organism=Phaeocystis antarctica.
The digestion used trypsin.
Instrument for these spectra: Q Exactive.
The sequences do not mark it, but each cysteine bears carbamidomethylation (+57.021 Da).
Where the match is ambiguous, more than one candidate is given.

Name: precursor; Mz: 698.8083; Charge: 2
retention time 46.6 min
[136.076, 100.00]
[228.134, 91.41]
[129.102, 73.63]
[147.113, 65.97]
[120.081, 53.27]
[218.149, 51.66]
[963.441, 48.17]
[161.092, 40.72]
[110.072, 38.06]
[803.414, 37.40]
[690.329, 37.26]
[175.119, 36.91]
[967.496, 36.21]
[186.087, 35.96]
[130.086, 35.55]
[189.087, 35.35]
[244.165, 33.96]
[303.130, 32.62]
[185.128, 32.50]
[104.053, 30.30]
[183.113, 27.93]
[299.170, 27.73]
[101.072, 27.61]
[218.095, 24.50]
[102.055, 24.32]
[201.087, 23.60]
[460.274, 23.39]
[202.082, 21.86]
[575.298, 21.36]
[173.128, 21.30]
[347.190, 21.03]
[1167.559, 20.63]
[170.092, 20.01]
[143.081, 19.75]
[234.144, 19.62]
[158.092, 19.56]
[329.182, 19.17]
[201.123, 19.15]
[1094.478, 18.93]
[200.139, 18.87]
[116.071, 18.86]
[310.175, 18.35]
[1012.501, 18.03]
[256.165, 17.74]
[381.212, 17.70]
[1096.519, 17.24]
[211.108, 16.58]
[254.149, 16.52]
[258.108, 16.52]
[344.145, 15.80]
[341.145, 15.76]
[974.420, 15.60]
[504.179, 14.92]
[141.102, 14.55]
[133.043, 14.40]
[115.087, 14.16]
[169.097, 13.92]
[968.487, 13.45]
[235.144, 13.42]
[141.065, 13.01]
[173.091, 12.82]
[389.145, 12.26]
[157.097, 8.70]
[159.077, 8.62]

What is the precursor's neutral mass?
Taking the proton mass 1.00728 off the m/z and then multiplying by 2 gives 1395.602 Da.

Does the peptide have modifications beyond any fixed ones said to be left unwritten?
Nope.

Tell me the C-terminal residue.
Lysine, written K.

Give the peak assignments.
y1 +K at 147.113, y2 +A at 218.149, y3 +E at 347.190, y4 +L at 460.274, y5 +D at 575.298, y6 +D at 690.329, y7 +L at 803.414, y8 +C at 963.441, y9 +M at 1094.478, b2 +TS at 189.087, b3 +N at 303.130, y1-H2O at 129.102, y1-NH3 at 130.086, y2-H2O at 200.139, y2-NH3 at 201.123, y3-H2O at 329.182, a2 at 161.092, int. LDD at 344.145, int. CLD at 389.145, int. CLDD at 504.179, immonium E at 102.055, immonium M at 104.053, immonium C(cam) at 133.043

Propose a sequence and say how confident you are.
TSNMCLDDLEAK
Chance of being right: 99%
Next best: -

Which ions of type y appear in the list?
y1, y2, y3, y4, y5, y6, y7, y8 and y9.

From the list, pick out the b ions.
b2 and b3.

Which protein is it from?
NAD-dependent epimerase/dehydratase domain-containing protein (PANT1444_LOCUS6336, A0A7S0ECJ3), residues 121 to 132.

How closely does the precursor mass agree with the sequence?
Theoretical m/z 698.8078; mass error +0.7 ppm.